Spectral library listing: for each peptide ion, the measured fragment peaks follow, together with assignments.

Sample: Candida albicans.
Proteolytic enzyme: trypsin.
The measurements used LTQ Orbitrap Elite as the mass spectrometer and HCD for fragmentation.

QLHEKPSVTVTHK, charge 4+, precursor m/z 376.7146
101.0720  5 "a1+",
102.0559  5 "imm E",
110.0722  100 "imm H",
129.0666  4,
129.1031  32 "y1-H2O+",
130.0871  12 "y1-NH3+",
147.1136  13 "y1+",
156.0777  14,
157.0980  6 "int. PS-CO",
159.1136  8,
166.0622  5,
167.0821  4 "int. PS-H2O",
167.0939  6,
167.1064  4,
173.1295  12 "int. VT-CO",
185.0932  8 "int. PS",
193.1116  4 "y3++",
195.0889  12,
196.1456  9,
197.1298  14,
201.1246  4 "int. VT",
202.1191  4,
211.1203  6 "int. TH-CO",
214.1562  6 "a2+",
221.1046  5 "int. TH-H2O",
222.0884  7,
224.1405  9 "b2-H2O+",
239.1152  47 "int. TH",
240.1140  5,
240.1397  5,
249.0994  4 "int. HE-H2O",
257.1259  9,
266.1634  17 "y2-H2O+",
267.1102  12 "int. HE",
284.1732  31 "y2+",
291.8376  7,
301.1595  5,
316.6818  6,
325.6864  7,
334.1896  7 "y6-NH3++",
337.1904  5,
338.1841  4 "int. VTH",
359.1867  4,
361.2007  8 "b3-H2O+",
362.1837  22 "b3-NH3+",
367.2077  9 "b6++",
379.2087  4 "b3+",
385.2215  37 "y3+",
393.2033  4,
395.2040  4 "int. HEK",
421.2213  4,
428.7404  9,
437.7465  16,
443.2371  4,
463.2323  4,
466.2785  4 "y4-H2O+",
484.2937  12 "y4+",
488.2716  4,
490.2393  4 "b4-H2O+",
491.2273  14 "b4-NH3+",
508.2513  4 "b4+",
567.3282  4 "y5-H2O+",
585.3391  14 "y5+",
619.3250  6 "b5-NH3+"
ID confidence: 0.99

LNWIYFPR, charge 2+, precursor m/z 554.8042
101.0721  3,
102.0559  4,
110.0725  4,
112.0879  4 "imm R-NH3",
115.0874  4,
120.0818  50 "imm F",
129.1034  5,
130.0661  10,
132.0818  7,
136.0766  13 "imm Y",
140.0828  4,
141.1029  3,
147.1136  4,
158.0938  5 "y1-NH3+",
159.0927  73 "imm W",
170.0611  7,
173.1296  3,
175.1202  22 "y1+",
183.1139  24,
183.1501  4,
187.0881  3,
194.0823  4,
199.1822  4,
200.1410  10 "a2+",
211.1091  20 "b2-NH3+",
212.1413  4,
228.1357  42 "b2+",
231.1141  3,
233.1663  25,
244.1669  4,
249.1263  2,
249.1613  3 "int. IY-CO",
255.1472  44 "y2-NH3+",
261.1613  10,
272.1754  38 "y2+",
273.1364  11 "int. NW-CO",
277.1198  3,
277.1557  4 "int. IY",
283.1461  5 "y4-NH3++",
284.1026  4,
300.1723  6 "int. WI",
301.1314  5 "int. NW",
353.2211  3,
369.1935  9,
390.2036  3,
397.1896  8 "b3-NH3+",
402.2131  8 "y3-NH3+",
414.2171  14 "b3+",
419.2431  17 "y3+",
462.2719  7,
463.2367  3 "int. WIY",
482.2798  6,
531.2925  3,
565.2800  3 "y4-NH3+",
575.3543  8,
582.3074  100 "y4+",
678.3657  3 "y5-NH3+",
686.9070  2,
695.3921  57 "y5+",
722.4255  11,
851.4680  23,
881.4717  48 "y6+",
964.5504  4,
995.5112  11 "y7+"
ID confidence: 0.99

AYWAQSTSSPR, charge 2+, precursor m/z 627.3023
101.0720  5 "imm Q",
129.1030  2,
130.0660  7,
132.0816  5,
136.0766  29 "imm Y",
158.0970  3,
159.0927  100 "imm W",
170.0609  4,
175.1200  3 "y1+",
185.1083  1,
187.0878  4,
191.0825  3,
200.1044  2 "int. AQ",
207.1141  30 "a2+",
212.1411  1,
213.1040  3,
216.0989  1 "int. QS",
230.1302  7 "int. WA-CO",
235.1090  10 "b2+",
241.0985  4,
255.1466  9 "y2-NH3+",
258.1260  7 "int. WA",
272.1734  17 "y2+",
292.1310  1,
304.1309  2,
322.1559  2 "int. YW-CO",
342.1789  2 "y3-NH3+",
350.1510  3 "int. YW",
359.2063  7 "y3+",
369.1586  2,
372.6878  3 "y7-H2O++",
376.1673  2,
386.1841  3 "int. WAQ",
421.1897  9 "b3+",
446.2385  7 "y4+",
492.2283  5 "b4+",
501.7412  3 "y9-NH3++",
510.2525  2 "y9++",
547.2864  11 "y5+",
598.2960  1,
616.3063  1 "y6-H2O+",
629.3307  3,
634.3195  31 "y6+",
744.3693  3 "y7-H2O+",
745.3566  6 "y7-NH3+",
762.3788  37 "y7+",
798.3795  1,
815.3979  2 "y8-H2O+",
816.3930  4 "y8-NH3+",
833.4163  48 "y8+",
1001.4830  1 "y9-H2O+",
1002.4723  2 "y9-NH3+",
1019.4971  19 "y9+"
ID confidence: 0.99

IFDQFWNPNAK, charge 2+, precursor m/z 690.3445
101.0721  11 "imm Q",
103.0553  3,
104.0539  3,
110.0724  9,
120.0818  97 "imm F",
129.1034  12 "y1-H2O+",
130.0657  4,
130.0872  6 "y1-NH3+",
133.0616  8,
136.0765  12,
147.1136  12 "y1+",
159.0926  12 "imm W",
159.1137  3,
172.0725  3,
173.1301  4,
175.1203  4,
184.1093  4 "int. NP-CO",
199.1819  9,
200.1407  4 "y2-H2O+",
201.1243  4 "y2-NH3+",
212.1043  18 "int. NP",
216.0993  3 "int. DQ-CO",
217.0992  3,
218.1513  12 "y2+",
227.1759  4,
228.1352  5,
233.1663  64 "a2+",
235.1079  6 "int. FD-CO",
244.0942  21 "int. DQ",
261.1614  25 "b2+",
263.1041  14 "int. FD",
276.1347  3 "int. QF",
280.1312  3,
283.1419  12 "int. PNA",
301.1270  5,
315.1698  5 "y3-NH3+",
332.1948  7 "y3+",
334.1573  5 "int. FW",
374.1361  3,
376.1894  12 "b3+",
391.1637  21 "int. FDQ",
393.2158  7,
394.2134  3,
397.1849  4 "int. NPNA",
411.2379  4 "y4-H2O+",
412.2212  14 "y4-NH3+",
429.2485  100 "y4+",
448.2004  4 "int. FWN",
481.2438  3,
493.7514  3,
504.2502  4 "b4+",
509.2416  3,
526.2665  8 "y5-NH3+",
538.2355  4 "int. FDQF",
543.2927  28 "y5+",
559.2371  3,
712.3483  3 "y6-NH3+",
729.3720  27 "y6+",
876.4421  20 "y7+",
987.4747  9 "y8-NH3+",
1004.4996  7 "y8+",
1102.5105  3 "y9-NH3+",
1119.5269  18 "y9+",
1266.5940  6 "y10+"
ID confidence: 0.99